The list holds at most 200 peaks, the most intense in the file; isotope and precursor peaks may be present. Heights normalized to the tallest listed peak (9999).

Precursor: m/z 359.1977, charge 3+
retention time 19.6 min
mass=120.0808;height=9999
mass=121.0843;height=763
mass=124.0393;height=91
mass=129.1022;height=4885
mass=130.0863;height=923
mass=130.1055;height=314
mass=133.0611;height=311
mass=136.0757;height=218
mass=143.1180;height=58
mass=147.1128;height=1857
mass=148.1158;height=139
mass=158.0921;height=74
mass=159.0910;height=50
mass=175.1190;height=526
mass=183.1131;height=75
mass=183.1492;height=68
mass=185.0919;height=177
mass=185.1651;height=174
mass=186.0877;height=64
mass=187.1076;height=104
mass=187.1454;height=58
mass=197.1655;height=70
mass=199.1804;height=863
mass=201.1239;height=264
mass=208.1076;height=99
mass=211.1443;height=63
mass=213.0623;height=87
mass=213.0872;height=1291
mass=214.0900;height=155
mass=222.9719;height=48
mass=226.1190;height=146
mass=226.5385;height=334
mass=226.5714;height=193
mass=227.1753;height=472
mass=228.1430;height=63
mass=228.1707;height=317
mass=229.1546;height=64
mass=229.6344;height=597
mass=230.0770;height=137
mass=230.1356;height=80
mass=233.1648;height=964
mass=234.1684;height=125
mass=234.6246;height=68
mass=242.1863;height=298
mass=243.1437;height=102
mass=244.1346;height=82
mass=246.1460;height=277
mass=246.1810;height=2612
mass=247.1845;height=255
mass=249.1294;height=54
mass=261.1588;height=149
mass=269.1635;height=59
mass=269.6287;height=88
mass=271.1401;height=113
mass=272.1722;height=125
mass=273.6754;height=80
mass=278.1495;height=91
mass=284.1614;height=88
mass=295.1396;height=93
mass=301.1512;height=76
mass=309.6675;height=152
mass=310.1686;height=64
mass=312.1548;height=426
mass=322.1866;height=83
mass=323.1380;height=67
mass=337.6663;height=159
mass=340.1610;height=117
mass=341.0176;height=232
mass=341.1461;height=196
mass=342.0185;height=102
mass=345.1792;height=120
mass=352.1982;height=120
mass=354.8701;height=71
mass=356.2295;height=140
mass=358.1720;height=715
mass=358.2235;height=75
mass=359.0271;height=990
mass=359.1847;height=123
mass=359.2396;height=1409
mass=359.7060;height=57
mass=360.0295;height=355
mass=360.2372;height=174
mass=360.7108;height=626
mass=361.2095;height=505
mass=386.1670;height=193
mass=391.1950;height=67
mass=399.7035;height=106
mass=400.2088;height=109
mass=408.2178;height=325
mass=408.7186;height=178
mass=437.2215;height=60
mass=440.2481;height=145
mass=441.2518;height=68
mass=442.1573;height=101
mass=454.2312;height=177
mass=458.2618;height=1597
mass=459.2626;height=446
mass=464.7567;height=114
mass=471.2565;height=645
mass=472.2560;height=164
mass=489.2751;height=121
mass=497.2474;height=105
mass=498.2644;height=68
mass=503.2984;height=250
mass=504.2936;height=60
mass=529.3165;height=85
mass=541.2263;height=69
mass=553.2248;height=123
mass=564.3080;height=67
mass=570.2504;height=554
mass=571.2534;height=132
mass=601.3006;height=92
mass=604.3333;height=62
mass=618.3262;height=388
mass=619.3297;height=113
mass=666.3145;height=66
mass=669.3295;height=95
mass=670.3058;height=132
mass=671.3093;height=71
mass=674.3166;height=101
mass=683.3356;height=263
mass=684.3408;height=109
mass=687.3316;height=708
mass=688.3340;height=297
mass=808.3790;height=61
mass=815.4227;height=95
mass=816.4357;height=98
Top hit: FLKNDPDVK
P(correct): 99%
PTMs: none; Calculated monoisotopic mass: 1074.5710 Da; Matched intensity: 71%; Cleavages seen: 7 of 8; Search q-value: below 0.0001; Source protein: ABC-type sugar transport system, periplasmic component (Ferpe_0452, H9UAP9); Location: 101-109
Assigned peaks:
120.0808 imm F
129.1022 y1-H2O+
246.1810 y2+
147.1128 y1+
458.2618 y4+
213.0872 DP internal
233.1648 a2+
130.0863 y1-NH3+
121.0843 imm F isotope
358.1720 KND internal
687.3316 y6+
471.2565 LKND internal
229.6344 y4++
459.2626 y4+ isotope
312.1548 PDV internal
618.3262 b5+
408.2178 y7++
228.1707 y2-H2O+
130.1055 y1-H2O+ isotope
242.1863 LK internal
688.3340 y6+ isotope
247.1845 y2+ isotope
503.2984 b4+
408.7186 y7++ isotope
185.0919 DP-CO internal
472.2560 LKND internal isotope
214.0900 DP internal isotope
309.6675 b5++
261.1588 b2+
440.2481 y4-H2O+
356.2295 LKN internal
148.1158 y1+ isotope
230.0770 ND internal
670.3058 y6-NH3+
234.1684 a2+ isotope
464.7567 y8++
619.3297 b5+ isotope
400.2088 y7-NH3++ isotope
399.7035 y7-NH3++
243.1437 KN internal
442.1573 NDPD internal
815.4227 y7+
601.3006 b5-NH3+
230.1356 y4++ isotope
301.1512 b5-NH3++
671.3093 y6-NH3+ isotope
441.2518 y4-H2O+ isotope
310.1686 b5++ isotope
229.1546 y2-NH3+

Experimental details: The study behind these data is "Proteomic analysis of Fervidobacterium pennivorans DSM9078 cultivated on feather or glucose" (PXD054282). organism=Fervidobacterium pennivorans DSM 9078. Sample details: strain: DSM 9078; genome: CP003260. Digested with trypsin. Data acquired on Orbitrap Exploris 480.